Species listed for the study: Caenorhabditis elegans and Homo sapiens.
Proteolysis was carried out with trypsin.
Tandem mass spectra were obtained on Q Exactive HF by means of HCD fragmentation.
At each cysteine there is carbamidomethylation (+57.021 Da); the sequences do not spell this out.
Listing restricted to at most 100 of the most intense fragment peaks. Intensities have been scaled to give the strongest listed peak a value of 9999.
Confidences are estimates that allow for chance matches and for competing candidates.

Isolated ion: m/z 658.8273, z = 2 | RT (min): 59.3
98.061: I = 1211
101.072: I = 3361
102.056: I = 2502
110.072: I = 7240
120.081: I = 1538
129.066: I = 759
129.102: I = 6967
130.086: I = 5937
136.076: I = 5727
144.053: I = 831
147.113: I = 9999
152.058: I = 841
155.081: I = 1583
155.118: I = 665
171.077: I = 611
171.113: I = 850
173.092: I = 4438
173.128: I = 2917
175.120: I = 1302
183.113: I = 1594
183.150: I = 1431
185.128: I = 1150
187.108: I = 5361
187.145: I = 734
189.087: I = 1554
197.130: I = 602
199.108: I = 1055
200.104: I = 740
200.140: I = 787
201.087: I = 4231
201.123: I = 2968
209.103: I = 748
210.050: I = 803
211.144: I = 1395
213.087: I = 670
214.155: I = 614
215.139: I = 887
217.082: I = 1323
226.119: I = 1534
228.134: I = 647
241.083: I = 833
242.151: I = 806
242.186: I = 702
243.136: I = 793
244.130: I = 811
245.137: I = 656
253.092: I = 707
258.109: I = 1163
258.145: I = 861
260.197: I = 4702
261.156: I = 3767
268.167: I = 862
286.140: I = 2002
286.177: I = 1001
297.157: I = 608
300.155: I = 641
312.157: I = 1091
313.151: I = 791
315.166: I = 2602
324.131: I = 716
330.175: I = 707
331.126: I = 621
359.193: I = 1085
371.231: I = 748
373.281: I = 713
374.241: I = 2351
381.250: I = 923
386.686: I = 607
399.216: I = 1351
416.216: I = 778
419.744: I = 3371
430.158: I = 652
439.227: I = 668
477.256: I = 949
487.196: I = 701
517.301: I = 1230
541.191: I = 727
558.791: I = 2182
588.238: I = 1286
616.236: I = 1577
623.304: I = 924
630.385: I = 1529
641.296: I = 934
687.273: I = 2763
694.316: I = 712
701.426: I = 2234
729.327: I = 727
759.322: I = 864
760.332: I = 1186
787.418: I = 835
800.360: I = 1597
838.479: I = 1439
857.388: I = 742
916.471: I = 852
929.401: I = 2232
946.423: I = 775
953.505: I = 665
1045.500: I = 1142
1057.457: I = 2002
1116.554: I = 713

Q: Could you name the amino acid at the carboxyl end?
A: Lysine (K).

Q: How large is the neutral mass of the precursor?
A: Neutral mass: 1315.640 Da; formula: (m/z − 1.00728) × 2.

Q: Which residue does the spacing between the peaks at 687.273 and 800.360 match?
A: Peak-to-peak difference 113.087; matches leucine or isoleucine (L/I), residue mass 113.084.

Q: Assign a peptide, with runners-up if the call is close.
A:
* AEYDHAIEQIK (99%)

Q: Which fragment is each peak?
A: {"imm(Q)": 101.072, "imm(E)": 102.056, "imm(H)": 110.072, "y1-H2O": 129.102, "y1-NH3": 130.086, "imm(Y)": 136.076, "y1": 147.113, "a2": 173.092, "int AI": 185.128, "b2": 201.087, "int HA": 209.103, "int QI-CO": 214.155, "int IE-CO": 215.139, "int QI": 242.151, "y2-H2O": 242.186, "int IE": 243.136, "int DH": 253.092, "int EQ": 258.109, "y2": 260.197, "int DHA": 324.131, "y3-NH3": 371.231, "y7++": 419.744, "y8++": 477.256, "int YDHA": 487.196, "y4": 517.301, "y9++": 558.791, "a5": 588.238, "b5": 616.236, "y10++": 623.304, "y5": 630.385, "b6": 687.273, "y6": 701.426, "b7": 800.360, "y7": 838.479, "b8": 929.401, "y8": 953.505, "b9": 1057.457}

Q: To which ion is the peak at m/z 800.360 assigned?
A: For m/z 800.360, the assignment is b7: the first 7 residues (AEYDHAI), charge 1+.

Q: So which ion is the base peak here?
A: m/z 147.113 is due to y1, that is, the last residue (K), charge 1+.

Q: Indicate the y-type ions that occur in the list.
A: y1, y2, y4, y5, y6, y7, y8, y9 and y10.